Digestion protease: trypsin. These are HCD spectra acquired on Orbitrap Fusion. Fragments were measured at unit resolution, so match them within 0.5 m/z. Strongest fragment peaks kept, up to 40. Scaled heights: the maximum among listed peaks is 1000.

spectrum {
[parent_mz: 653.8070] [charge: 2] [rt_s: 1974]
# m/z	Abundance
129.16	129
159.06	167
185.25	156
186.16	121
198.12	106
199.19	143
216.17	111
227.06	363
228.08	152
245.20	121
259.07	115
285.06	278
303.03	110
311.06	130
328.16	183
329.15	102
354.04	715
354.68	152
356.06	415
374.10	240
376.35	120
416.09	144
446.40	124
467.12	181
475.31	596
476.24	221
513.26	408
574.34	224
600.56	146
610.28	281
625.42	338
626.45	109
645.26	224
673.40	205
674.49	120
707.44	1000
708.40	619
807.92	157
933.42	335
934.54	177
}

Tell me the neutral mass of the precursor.
From (m/z − 1.00728) × 2 we get 1305.599 Da.

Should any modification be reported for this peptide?
Modifications to report: none.

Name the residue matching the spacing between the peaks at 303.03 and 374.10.
The gap is 71.07, which matches alanine (A), residue mass 71.04.

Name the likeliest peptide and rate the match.
  SASGAPEPPPPHY, 0.99

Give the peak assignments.
416.09 (y3); 513.26 (y4); 610.28 (y5); 707.44 (y6); 354.04 (y6++); 933.42 (y8); 467.12 (y8++); 159.06 (b2); 303.03 (b4); 374.10 (b5); 285.06 (b4-H2O); 356.06 (b5-H2O); 934.54 (y8 M+1)